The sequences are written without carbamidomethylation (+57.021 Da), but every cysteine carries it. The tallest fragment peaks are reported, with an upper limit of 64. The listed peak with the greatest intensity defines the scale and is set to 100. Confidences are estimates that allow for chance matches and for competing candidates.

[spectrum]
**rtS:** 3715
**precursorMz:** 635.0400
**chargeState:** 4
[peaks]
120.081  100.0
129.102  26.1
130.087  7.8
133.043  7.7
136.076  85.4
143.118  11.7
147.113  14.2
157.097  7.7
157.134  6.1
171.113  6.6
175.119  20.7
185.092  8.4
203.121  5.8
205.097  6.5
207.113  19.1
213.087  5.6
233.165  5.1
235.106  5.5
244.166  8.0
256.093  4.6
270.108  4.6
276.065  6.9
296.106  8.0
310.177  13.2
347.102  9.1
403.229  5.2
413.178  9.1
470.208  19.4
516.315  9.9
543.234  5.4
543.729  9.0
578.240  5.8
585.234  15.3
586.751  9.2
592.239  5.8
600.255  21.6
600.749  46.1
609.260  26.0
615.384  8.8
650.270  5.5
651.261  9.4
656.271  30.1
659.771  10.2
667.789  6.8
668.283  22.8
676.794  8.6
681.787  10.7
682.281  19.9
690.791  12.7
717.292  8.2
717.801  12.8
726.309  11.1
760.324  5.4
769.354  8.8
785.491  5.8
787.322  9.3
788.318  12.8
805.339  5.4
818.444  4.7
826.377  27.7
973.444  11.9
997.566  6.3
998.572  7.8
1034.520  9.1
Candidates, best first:
  QCLEHHPSNNYALFGLADCYK, probability 99%
Molecular formula: C111H161N31O34S2
Calculated monoisotopic mass: 2536.1264 Da
Matched intensity: 78%
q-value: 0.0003
Organism: Treponema denticola
Observed mass: 2536.131 Da
Order not fixed by the main ion series: Q1-H5, P7-N10
Annotated peaks:
120.081 immonium F
136.076 immonium Y
600.749 b10-17^2
656.271 y5
826.377 y7
129.102 y1-18
609.260 b10^2
668.283 b5
600.255 b10-18^2
682.281 b11-17^2
470.208 y3
207.113 int. YA-28
585.234 y4
147.113 y1
310.177 y2
788.318 b6-17
717.801 b12-17^2
690.791 b11^2
973.444 y8
143.118 int. GL-28
726.309 b12^2
681.787 b11-18^2
651.261 b5-17
347.102 int. ADC
413.178 int. PSNN
543.729 b9-17^2
769.354 y6
185.092 int. PS
130.087 y1-17
133.043 immonium C(cam)
157.097 int. PS-28
276.065 int. DC
171.113 int. GL
205.097 int. FG
650.270 b5-18
235.106 int. YA
543.234 b9-18^2
805.339 b6
Probable second peptide in the scan: TKGNPNEYPDGLVILDR, charge 3, m/z 634.33; its peaks: y1 175.119, y3 403.229, y4 516.315, y5 615.384, y7 785.491, y9 997.566

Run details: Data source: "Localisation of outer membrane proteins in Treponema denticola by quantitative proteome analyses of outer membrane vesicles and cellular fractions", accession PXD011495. The sample is from Treponema denticola ATCC 35405. Recorded for this sample: strain: ATCC 35405. Protease for the digest: trypsin. Fragmentation by HCD; spectra measured on Q Exactive.